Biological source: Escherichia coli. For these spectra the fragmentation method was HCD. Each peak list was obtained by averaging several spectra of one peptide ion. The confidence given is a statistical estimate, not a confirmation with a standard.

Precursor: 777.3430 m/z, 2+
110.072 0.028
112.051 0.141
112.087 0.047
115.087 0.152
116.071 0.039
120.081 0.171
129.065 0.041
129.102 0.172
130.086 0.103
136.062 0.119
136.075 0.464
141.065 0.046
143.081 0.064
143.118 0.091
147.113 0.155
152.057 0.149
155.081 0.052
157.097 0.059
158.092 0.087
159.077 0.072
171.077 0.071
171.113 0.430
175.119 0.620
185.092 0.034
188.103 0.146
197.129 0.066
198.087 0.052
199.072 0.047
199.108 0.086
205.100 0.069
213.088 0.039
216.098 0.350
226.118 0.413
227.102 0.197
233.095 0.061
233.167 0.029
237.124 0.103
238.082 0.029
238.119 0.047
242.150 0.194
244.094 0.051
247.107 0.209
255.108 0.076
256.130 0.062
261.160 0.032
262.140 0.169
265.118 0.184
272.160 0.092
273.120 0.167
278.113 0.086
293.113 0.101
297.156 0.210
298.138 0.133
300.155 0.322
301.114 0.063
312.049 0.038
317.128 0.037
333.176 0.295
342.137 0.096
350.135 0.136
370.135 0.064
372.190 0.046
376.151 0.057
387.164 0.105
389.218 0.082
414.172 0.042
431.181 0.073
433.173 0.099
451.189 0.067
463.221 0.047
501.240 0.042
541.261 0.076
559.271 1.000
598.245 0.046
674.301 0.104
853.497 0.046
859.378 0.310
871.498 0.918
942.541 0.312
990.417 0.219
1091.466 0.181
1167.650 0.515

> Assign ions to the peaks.
ion	m/z
y1-H2O	129.102
y1-NH3	130.086
imm. Y	136.075
a2	143.118
y1	147.113
b2	171.113
y2	262.140
a3	272.160
internal-PEA	298.138
b3	300.155
internal-GQD	301.114
internal-MGQ	317.128
y3	333.176
internal-GEY	350.135
internal-GEYT	451.189
b4	463.221
y5-H2O	541.261
y5	559.271
y6	674.301
y8	859.378
y9	990.417
y10	1091.466

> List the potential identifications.
IGEYTMGQDPEADK
Match probability: 99%
Lower-ranked matches: nothing close